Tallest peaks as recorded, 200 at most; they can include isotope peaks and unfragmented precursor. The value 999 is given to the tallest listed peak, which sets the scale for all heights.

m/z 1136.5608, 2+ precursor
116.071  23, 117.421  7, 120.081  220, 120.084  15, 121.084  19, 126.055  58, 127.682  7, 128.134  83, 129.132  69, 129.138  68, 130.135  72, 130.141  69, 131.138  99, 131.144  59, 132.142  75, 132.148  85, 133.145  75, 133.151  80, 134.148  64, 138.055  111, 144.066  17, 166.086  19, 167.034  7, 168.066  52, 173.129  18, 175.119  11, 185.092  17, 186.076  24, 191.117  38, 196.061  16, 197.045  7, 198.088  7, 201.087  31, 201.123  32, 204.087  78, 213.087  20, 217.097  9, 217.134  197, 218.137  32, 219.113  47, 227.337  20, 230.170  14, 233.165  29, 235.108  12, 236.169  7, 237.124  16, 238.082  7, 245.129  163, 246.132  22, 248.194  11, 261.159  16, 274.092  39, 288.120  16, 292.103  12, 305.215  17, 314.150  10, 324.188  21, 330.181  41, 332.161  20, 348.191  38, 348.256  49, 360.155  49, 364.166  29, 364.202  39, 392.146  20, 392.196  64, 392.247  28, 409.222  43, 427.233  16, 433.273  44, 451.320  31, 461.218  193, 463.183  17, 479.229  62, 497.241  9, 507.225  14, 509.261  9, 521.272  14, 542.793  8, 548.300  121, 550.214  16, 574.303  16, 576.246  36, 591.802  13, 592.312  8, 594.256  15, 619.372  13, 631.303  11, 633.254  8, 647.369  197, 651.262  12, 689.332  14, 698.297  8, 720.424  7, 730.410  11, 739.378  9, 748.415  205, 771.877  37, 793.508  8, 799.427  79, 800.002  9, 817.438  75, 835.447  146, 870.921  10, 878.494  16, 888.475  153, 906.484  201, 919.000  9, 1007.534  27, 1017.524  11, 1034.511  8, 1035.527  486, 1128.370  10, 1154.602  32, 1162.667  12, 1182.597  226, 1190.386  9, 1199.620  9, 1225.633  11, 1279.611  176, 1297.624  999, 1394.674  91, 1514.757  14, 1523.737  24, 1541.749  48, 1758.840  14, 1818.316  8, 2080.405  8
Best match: (tmtpro)-QDVTSAEFDPFFSLFAF (very strong)
Formula: C103[13C]7H151N19[15N]2O31 | Precursor error: +0.4 ppm | Intensity explained: 78% | Backbone bonds with an ion: 13 of 16 | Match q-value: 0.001 | Taxon: Rattus norvegicus | Precursor neutral mass: 2271.107 Da | Cleavage: one end was not made by the enzyme
Peak annotations: 166.086 = y1 +F; 237.124 = y2 +A; 433.273 = b1 +(tmtpro)-Q; 548.300 = b2 +D; 647.369 = b3 +V; 748.415 = b4 +T; 835.447 = b5 +S; 906.484 = b6 +A; 1035.527 = b7 +E; 1182.597 = b8 +F; 1297.624 = b9 +D; 1394.674 = b10 +P; 1541.749 = b11 +F; 219.113 = y2-H2O; 730.410 = b4-H2O; 817.438 = b5-H2O; 888.475 = b6-H2O; 1017.524 = b7-H2O; 1279.611 = b9-H2O; 1523.737 = b11-H2O; 619.372 = a3; 720.424 = a4; 878.494 = a6; 1007.534 = a7; 1154.602 = a8; 173.129 = internal VT-CO; 185.092 = internal DP-CO; 201.087 = internal AE; 201.123 = internal VT; 213.087 = internal DP; 217.097 = internal FS-H2O; 217.134 = internal PF-CO; 233.165 = internal LF-CO; 235.108 = internal FS; 245.129 = internal PF; 261.159 = internal LF; 288.120 = internal SAE; 330.181 = internal FSL-H2O; 348.191 = internal FSL; 360.155 = internal FDP; 392.146 = internal EFD; 392.196 = internal PFF; 463.183 = internal AEFD; 479.229 = internal PFFS; 507.225 = internal FDPF; 592.312 = internal PFFSL; 739.378 = internal PFFSLF; 120.081 = Imm-F; 305.215 = whole tag; 128.134 = tag reporter; 129.132 = tag reporter; 129.138 = tag reporter; 130.135 = tag reporter; 130.141 = tag reporter; 131.138 = tag reporter; 131.144 = tag reporter; 132.142 = tag reporter; 132.148 = tag reporter; 133.145 = tag reporter; 133.151 = tag reporter; 134.148 = tag reporter; 121.084 = Imm-F iso1; 218.137 = internal PF-CO iso1; 246.132 = internal PF iso1

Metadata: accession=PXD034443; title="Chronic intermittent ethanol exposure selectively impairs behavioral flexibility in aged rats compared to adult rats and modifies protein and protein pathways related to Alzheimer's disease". In terms of species, the sample is from Rattus norvegicus. Sample conditions: material: hippocampus; time: aged (70 weeks old at start); tmt mix: ethanol gavage and water gavage rats; fraction: 6. Digested with trypsin. Spectra from Q Exactive HF.